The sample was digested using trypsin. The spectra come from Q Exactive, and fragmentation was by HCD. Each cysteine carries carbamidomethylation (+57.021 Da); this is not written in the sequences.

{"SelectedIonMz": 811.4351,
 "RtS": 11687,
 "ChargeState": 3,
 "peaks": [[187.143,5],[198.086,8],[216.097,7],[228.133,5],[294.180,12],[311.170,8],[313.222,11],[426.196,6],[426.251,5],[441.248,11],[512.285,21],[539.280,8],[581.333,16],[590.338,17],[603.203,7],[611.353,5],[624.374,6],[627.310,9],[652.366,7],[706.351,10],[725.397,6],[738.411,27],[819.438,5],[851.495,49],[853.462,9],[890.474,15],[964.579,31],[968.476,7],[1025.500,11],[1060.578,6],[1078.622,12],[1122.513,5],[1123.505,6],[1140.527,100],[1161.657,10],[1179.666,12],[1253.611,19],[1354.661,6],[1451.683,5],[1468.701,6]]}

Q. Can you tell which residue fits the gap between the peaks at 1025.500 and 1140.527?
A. The residue matching the gap of 115.027 is asparagine (N) with deamidation, residue mass 115.027.

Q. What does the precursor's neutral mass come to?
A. 2431.283 Da, the result of (m/z minus 1.00728) times 3.

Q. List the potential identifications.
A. KALPDGGVIINTLN[Deamidated]GDQNVAFFK (high)

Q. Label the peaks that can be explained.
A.
| m/z | ion |
|---|---|
| 198.086 | int. NT-H2O |
| 216.097 | int. NT |
| 228.133 | int. IN |
| 294.180 | y2 |
| 311.170 | b7-H2O^2 |
| 313.222 | b3 |
| 426.196 | int. PDGGV |
| 426.251 | b9^2 |
| 441.248 | y3 |
| 512.285 | y4 |
| 539.280 | int. PDGGVI |
| 581.333 | b12-H2O^2 |
| 590.338 | b12^2 |
| 611.353 | y5 |
| 627.310 | y11^2 |
| 725.397 | y6 |
| 738.411 | b8 |
| 851.495 | b9 |
| 964.579 | b10 |
| 968.476 | y8 |
| 1025.500 | y9 |
| 1078.622 | b11 |
| 1122.513 | y10-H2O |
| 1123.505 | y10-NH3 |
| 1140.527 | y10 |
| 1161.657 | b12-H2O |
| 1179.666 | b12 |
| 1253.611 | y11 |
| 1354.661 | y12 |
| 1451.683 | y13-NH3 |
| 1468.701 | y13 |

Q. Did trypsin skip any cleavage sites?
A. The enzyme failed to cut after K1, giving a count of 1.

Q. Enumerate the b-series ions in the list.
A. b3, b8, b9, b10, b11 and b12.